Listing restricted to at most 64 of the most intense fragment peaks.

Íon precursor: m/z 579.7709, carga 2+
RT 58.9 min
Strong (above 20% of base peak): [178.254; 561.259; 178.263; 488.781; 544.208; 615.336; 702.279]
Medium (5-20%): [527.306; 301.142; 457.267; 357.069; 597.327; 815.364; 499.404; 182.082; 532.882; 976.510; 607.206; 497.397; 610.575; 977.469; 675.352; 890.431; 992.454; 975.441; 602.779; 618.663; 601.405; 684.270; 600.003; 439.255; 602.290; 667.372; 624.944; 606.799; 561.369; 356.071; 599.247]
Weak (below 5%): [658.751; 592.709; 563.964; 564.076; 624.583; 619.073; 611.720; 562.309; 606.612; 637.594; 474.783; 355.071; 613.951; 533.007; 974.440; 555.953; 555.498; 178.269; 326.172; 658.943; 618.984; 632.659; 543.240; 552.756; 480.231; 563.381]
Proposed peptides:
- ETLLGTM(ox)QSY, 99%
Elemental formula: C49H79N11O19S; Calculated mass: 1157.5274 Da; Mass error: -0.2 ppm; Share of listed intensity explained: 22%; Protein's organism: Homo sapiens; Residues the ladder does not order: E1-L3, G5-T6, M7-Q8
Interpreted peaks: 182.082 (y1), 544.208 (y4), 702.279 (y6), 815.364 (y7), 457.267 (b4), 615.336 (b6), 890.431 (b8), 977.469 (b9), 684.270 (y6-H2O), 326.172 (b3-H2O), 439.255 (b4-H2O), 597.327 (b6-H2O)

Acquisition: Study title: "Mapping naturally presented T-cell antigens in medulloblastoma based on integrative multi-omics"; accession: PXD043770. Organism of origin: Homo sapiens. Protease treatment was omitted before the peptides were measured. Data were collected with CID fragmentation on Orbitrap Fusion Lumos.